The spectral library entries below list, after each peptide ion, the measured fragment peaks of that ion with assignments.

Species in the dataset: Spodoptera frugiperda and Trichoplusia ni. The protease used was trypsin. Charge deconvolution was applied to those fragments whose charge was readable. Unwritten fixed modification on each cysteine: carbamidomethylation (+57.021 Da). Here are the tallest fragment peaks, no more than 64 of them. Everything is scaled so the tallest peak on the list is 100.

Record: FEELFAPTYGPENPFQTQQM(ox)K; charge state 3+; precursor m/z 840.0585
> 120.08 (41) (imm F)
> 131.01 (6)
> 136.08 (13) (imm Y)
> 138.69 (6)
> 147.11 (10) (y1)
> 178.21 (43)
> 199.11 (14) (int PT)
> 225.95 (7)
> 227.10 (14) (int PE)
> 240.09 (7)
> 243.13 (12) (int EL)
> 249.12 (44) (a2)
> 261.16 (13) (int LF)
> 277.12 (67) (b2)
> 277.15 (7)
> 296.49 (8)
> 300.16 (11)
> 341.15 (13) (int PEN)
> 372.18 (15)
> 398.17 (10) (int GPEN)
> 406.16 (67) (b3)
> 422.21 (8) (y3)
> 459.19 (9)
> 512.26 (10) (y8++)
> 519.25 (11) (b4)
> 587.31 (13) (y5-CH4SO)
> 604.30 (18)
> 645.29 (13) (int PTYGPE)
> 651.31 (33) (y5)
> 675.33 (9)
> 676.34 (25)
> 737.36 (13) (b6)
> 762.34 (11) (y6-NH3)
> 779.37 (12) (y6)
> 788.41 (13)
> 789.42 (15)
> 831.37 (12)
> 859.40 (11)
> 887.47 (12)
> 888.48 (17)
> 889.49 (28)
> 927.44 (9)
> 959.49 (60)
> 1001.56 (10)
> 1023.50 (100) (y8)
> 1073.54 (14) (y9-CH4SO)
> 1299.64 (9) (y11-CH4SO)
> 1356.64 (10)
> 1363.62 (11) (y11)
> 1556.50 (9)
P(correct): 99%

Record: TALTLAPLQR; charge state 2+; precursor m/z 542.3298
> 120.08 (6)
> 129.10 (4)
> 130.07 (3)
> 136.08 (5)
> 145.10 (22) (a2)
> 147.11 (1)
> 159.09 (8)
> 170.06 (5)
> 173.09 (35) (b2)
> 175.09 (1)
> 175.12 (9) (y1)
> 185.13 (1) (int AL)
> 187.14 (6) (int LT-CO)
> 197.13 (4) (int LT-H2O)
> 214.12 (1)
> 215.14 (13) (int LT)
> 235.11 (24)
> 241.15 (3)
> 243.11 (6)
> 257.16 (4)
> 263.10 (9)
> 268.17 (5) (b3-H2O)
> 273.13 (4)
> 274.14 (4)
> 286.18 (15) (b3)
> 293.11 (5)
> 310.18 (2)
> 310.21 (3)
> 313.19 (3)
> 351.20 (4)
> 356.19 (3)
> 369.21 (15) (b4-H2O)
> 387.22 (9) (b4)
> 395.16 (2)
> 411.22 (5)
> 422.24 (1)
> 440.25 (4)
> 447.28 (5) (y8-H2O++)
> 472.25 (1)
> 496.29 (6) (y4-NH3)
> 498.28 (2)
> 510.29 (4)
> 513.32 (69) (y4)
> 520.80 (2)
> 533.32 (4) (prec-H2O++)
> 553.34 (4) (b6-H2O)
> 567.33 (1) (y5-NH3)
> 584.35 (72) (y5)
> 609.36 (4)
> 668.39 (5) (b7)
> 697.44 (70) (y6)
> 721.33 (4)
> 723.41 (13)
> 780.48 (2) (y7-H2O)
> 781.47 (3)
> 782.48 (4)
> 798.48 (100) (y7)
> 808.46 (5)
> 822.47 (14)
> 823.46 (2)
> 893.56 (2) (y8-H2O)
> 911.57 (40) (y8)
> 963.59 (7)
> 1083.54 (11)
P(correct): 99%